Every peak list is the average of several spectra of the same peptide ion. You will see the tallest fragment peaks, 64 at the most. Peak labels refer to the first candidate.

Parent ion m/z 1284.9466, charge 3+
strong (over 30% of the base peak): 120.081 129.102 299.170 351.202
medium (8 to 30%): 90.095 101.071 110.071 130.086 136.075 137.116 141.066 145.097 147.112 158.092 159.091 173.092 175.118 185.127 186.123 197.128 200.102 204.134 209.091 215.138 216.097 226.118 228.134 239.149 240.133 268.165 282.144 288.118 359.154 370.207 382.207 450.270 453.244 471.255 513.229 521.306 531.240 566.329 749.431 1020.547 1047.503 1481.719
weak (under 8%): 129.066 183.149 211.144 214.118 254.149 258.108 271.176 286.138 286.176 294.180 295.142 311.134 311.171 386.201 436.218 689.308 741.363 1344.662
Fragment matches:
- y1, 147.112
- y2, 204.134
- y3, 351.202
- y4, 450.270
- y5, 521.306
- y12, 1344.662
- y13, 1481.719
- y13++, 741.363
- b2, 173.092
- b3, 288.118
- b5, 531.240
- b7, 689.308
- y1-H2O, 129.102
- y1-NH3, 130.086
- y2-H2O, 186.123
- y8-NH3++, 436.218
- b5-H2O, 513.229
- a2, 145.097
- internal-VAD, 286.138
- internal-DKD, 359.154
- immonium Q, 101.071
- immonium H, 110.071
- immonium F, 120.081
- immonium Y, 136.075
Best hit: TADKDSATSQFFINVADNAFLDHGQRDFGYAVFGK
Est. probability: 0.90
Mods: none
Formula: C173H250N46O55
Backbone bonds with an ion: 11 of 34
From protein: Peptidyl-prolyl cis-trans isomerase A (ppiA, P0AFL3)
Taxon: Escherichia coli

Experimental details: Species: Escherichia coli. MS2 fragmentation method: HCD.